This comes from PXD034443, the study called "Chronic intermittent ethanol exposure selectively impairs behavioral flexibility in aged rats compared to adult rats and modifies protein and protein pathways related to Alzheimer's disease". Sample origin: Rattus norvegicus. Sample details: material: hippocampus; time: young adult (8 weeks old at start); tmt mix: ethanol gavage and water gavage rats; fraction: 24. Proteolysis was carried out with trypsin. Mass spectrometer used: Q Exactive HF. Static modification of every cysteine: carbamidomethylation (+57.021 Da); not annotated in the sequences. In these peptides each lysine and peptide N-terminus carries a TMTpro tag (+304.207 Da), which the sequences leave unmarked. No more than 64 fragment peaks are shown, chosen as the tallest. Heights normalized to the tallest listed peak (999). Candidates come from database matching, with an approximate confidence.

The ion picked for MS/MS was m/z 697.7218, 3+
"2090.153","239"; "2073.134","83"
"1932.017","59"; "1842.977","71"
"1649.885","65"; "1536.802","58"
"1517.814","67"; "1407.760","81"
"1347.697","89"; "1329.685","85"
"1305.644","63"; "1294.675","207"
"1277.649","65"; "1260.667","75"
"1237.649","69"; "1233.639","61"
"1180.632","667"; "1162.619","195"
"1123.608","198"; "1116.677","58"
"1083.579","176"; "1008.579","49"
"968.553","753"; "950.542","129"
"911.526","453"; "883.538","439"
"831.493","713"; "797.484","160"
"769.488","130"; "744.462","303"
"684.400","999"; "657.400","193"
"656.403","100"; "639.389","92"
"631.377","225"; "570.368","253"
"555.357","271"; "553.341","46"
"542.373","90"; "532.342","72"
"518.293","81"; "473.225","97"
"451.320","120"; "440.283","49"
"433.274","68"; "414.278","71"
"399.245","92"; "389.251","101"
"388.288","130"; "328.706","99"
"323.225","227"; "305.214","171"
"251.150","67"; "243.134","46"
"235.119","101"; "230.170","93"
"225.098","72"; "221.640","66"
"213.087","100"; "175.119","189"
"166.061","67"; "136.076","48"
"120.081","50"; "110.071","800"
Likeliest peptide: HLEINPDHSIIETLR [99%]
Elemental formula: C86[13C]7H152N24[15N]2O28
Monoisotopic mass: 2090.1445 Da
Error: -0.4 ppm
Bonds covered: 13 of 14
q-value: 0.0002
Observed mass: 2090.144 Da
Order not shown by the fragments: T13-L14
Peak assignments: H immonium (110.071) | y1 (175.119) | internal-PD (213.087) | b1(2+) (221.640) | internal-HS (225.098) | internal-LE (243.134) | intact tag (305.214) | y3 (389.251) | b4(2+) (399.245) | a1 (414.278) | y4 (518.293) | b2 (555.357) | y5 (631.377) | a3 (656.403) | b3 (684.400) | y6 (744.462) | a4 (769.488) | b4 (797.484) | y7 (831.493) | b5 (911.526) | y8-18 (950.542) | y8 (968.553) | b6 (1008.579) | y9 (1083.579) | b7 (1123.608) | y10-18 (1162.619) | y10 (1180.632) | b8 (1260.667) | y11-17 (1277.649) | y11 (1294.675) | b9-18 (1329.685) | b9 (1347.697) | y12 (1407.760) | y13 (1536.802) | y14 (1649.885)